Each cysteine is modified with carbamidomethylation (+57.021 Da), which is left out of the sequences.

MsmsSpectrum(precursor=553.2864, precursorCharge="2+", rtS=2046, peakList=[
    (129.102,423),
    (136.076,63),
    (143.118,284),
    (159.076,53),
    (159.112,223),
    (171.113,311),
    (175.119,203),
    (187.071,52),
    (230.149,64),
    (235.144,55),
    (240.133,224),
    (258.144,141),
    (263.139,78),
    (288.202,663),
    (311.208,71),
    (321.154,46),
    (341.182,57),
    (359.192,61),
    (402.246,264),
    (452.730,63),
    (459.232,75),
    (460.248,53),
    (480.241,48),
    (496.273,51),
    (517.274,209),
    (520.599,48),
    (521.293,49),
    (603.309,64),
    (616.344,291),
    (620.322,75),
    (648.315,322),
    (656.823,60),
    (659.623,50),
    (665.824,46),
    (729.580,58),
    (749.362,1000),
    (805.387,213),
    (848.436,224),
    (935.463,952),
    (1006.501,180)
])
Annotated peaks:
ion	m/z
a2	143.118
int(AS)	159.076
b2	171.113
y1	175.119
a3	230.149
b3-H2O	240.133
b3	258.144
int(ASVT)	359.192
y3	402.246
y8-H2O^2	459.232
y4	517.274
y5	648.315
y6	749.362
y7	848.436
y8	935.463
y9	1006.501
Top candidate: VASVTMDQVR
Match confidence: very high, 99%
Close rivals: none
PTMs: none
Monoisotopic mass: 1104.5597 Da
Error: -1.4 ppm
Share of listed intensity explained: 61%
Cleavages seen: 8 of 9
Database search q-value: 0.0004
Neutral mass: 1104.558 Da

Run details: Digest: trypsin. The instrument was Q Exactive, and the fragmentation method was HCD.